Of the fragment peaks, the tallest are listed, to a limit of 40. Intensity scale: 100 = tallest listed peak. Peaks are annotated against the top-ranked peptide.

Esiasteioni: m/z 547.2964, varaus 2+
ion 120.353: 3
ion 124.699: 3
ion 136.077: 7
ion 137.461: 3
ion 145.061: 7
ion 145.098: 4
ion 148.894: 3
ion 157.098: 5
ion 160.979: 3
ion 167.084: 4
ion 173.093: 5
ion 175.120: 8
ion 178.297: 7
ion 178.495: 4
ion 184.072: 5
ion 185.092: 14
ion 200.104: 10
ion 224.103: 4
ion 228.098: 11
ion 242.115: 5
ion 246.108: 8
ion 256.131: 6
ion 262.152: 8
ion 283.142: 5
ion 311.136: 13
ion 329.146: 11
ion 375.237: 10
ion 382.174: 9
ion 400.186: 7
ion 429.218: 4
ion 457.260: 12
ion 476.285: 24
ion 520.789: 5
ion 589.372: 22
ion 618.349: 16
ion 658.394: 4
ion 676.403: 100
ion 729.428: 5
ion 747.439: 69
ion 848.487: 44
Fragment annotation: 175.120 is y1; 262.152 is y2; 375.237 is y3; 476.285 is y4; 589.372 is y5; 676.403 is y6; 747.439 is y7; 848.487 is y8; 246.108 is b3; 658.394 is y6-H2O; 729.428 is y7-H2O; 228.098 is b3-H2O; 329.146 is b4-H2O; 400.186 is b5-H2O; 145.098 is int TA-CO; 173.093 is int TA
Proposed peptides: {"SASTASLTLSR": "60%", "SASATSLTLSR": "15%"}
Two adjacent residues could be the other way round.
Measured neutral mass: 1092.578 Da

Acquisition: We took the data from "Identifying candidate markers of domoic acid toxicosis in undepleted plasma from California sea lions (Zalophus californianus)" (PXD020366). The sample was prepared from Zalophus californianus. Sample conditions: material: plasma, undepleted. The digesting enzyme was trypsin. Instrument: Orbitrap Fusion Lumos.